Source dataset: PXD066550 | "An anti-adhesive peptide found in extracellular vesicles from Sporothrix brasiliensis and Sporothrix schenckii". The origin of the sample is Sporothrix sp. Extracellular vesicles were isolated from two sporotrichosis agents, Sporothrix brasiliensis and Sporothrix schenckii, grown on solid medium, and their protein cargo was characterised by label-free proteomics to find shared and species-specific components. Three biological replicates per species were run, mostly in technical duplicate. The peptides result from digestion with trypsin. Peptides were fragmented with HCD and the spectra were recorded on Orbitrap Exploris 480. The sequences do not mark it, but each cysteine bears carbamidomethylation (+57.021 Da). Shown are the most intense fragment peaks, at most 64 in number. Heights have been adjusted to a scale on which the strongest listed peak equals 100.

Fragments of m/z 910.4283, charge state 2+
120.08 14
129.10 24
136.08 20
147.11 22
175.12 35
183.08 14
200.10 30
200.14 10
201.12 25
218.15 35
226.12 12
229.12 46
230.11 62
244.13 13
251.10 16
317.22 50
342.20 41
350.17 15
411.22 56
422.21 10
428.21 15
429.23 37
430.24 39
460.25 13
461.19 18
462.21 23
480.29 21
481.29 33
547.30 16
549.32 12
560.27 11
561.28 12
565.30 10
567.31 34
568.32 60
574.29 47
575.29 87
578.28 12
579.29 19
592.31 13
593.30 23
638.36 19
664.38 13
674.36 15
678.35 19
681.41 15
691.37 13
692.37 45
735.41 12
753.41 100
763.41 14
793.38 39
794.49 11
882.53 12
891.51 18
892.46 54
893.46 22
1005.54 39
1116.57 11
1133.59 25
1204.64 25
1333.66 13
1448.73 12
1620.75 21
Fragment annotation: [(175.12, "y1+"), (549.32, "y4+"), (678.35, "y5+"), (793.38, "y6+"), (892.46, "y7+"), (1005.54, "y8+"), (1133.59, "y9+"), (1204.64, "y10+"), (1333.66, "y11+"), (1448.73, "y12+"), (1620.75, "y14+"), (200.10, "b2+"), (1116.57, "y9-NH3+"), (183.08, "b2-NH3+"), (120.08, "immonium F")]
Ranked matches:
  AQGDDEAQLVDENFLR - 0.99
Calculated monoisotopic mass: 1818.8384 Da
Precursor error: +2.0 ppm
Intensity explained: 22%
Cleavages seen: 11 of 15
Residues the ladder does not order: A1-Q2, G3-D4, N13-L15